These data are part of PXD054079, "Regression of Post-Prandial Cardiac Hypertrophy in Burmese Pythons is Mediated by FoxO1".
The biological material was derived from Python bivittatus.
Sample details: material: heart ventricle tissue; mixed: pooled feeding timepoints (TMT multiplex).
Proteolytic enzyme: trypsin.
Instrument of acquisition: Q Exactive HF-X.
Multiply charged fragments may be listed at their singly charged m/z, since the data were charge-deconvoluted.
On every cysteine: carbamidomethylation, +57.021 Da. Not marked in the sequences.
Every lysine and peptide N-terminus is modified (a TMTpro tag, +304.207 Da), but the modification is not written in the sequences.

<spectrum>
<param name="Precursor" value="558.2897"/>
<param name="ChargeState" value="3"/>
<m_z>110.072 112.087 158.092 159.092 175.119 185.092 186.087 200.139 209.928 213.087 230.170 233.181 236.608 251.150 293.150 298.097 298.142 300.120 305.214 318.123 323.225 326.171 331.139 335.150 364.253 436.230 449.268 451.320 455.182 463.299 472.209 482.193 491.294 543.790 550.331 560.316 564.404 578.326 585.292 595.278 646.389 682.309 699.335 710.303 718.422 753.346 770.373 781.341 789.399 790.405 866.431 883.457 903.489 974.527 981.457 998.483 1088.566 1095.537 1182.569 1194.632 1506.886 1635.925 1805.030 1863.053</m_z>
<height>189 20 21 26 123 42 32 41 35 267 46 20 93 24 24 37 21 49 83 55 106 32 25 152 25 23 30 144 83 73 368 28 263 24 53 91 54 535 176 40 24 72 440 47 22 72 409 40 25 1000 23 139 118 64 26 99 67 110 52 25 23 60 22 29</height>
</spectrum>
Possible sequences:
1) WSPDLANIHCR (confidence 99%)
Monoisotopic mass: 1671.8476 Da
Mass error: -0.2 ppm
Protein match: Complement component C7 (C7, A0A9F2WL54)
Position in protein: 623-633
Organism: Python bivittatus
Precursor neutral mass: 1671.847 Da
Labelled peaks: y1 at 175.119, y2 at 335.150, y3 at 472.209, y3++ at 236.608, y4 at 585.292, y4++ at 293.150, y5 at 699.335, y6 at 770.373, y7 at 883.457, y8 at 998.483, y9 at 1095.537, y10 at 1182.569, b1 at 491.294, b2 at 578.326, b4 at 790.405, b5 at 903.489, b6 at 974.527, b7 at 1088.566, y1-NH3 at 158.092, y2-NH3 at 318.123, y3-NH3 at 455.182, y5-NH3 at 682.309, y6-NH3 at 753.346, y7-NH3 at 866.431, y8-NH3 at 981.457, b2-H2O at 560.316, a1 at 463.299, a2 at 550.331, int SP at 185.092, int AN at 186.087, int PD at 213.087, int IH at 251.150, int HC at 298.097, int SPD at 300.120, int PDL at 326.171, int ANIH at 436.230, H immonium at 110.072, R-NH3 immonium at 112.087, W immonium at 159.092, intact tag at 305.214